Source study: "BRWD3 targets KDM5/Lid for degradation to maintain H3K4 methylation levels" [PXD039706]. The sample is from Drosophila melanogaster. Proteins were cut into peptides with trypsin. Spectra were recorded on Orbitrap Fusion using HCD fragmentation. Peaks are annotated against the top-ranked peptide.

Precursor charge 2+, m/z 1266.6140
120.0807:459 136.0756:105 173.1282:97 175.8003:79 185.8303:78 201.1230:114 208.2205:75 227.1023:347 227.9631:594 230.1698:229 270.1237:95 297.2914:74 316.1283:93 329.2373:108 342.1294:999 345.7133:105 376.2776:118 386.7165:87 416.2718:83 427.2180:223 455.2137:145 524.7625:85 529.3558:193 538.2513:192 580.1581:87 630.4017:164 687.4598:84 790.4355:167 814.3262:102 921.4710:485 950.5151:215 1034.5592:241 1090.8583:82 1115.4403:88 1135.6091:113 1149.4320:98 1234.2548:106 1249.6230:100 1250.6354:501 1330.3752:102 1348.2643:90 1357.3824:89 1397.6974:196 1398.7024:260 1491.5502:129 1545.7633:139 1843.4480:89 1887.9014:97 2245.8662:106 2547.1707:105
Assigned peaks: int PED = 342.13, b9 = 1250.64, b6 = 921.47, immonium F = 120.08, b10 13C = 1398.70, b7 = 1034.56, tag ion = 230.17, b10 = 1397.70, b3 = 529.36, b5 = 790.44, b4 = 630.40, int PEDI = 455.21, b8 = 1135.61, b1 = 329.24, y2-H2O = 316.13, b2 = 416.27
Rank 1: [TMT6plex]-VSLTC[Carbamidomethyl]MITDFFPEDITVEW
Reliability: confident, 99%
Mods: a TMT 6/10/11-plex tag on the N-terminus and carbamidomethylation on C5
Elemental formula: C113[13C]4H175N22[15N]O35S2
Precursor mass error: -1.3 ppm
Matched intensity: 50%
Termini: one end was not made by the enzyme
Order not shown by the fragments: F11-W19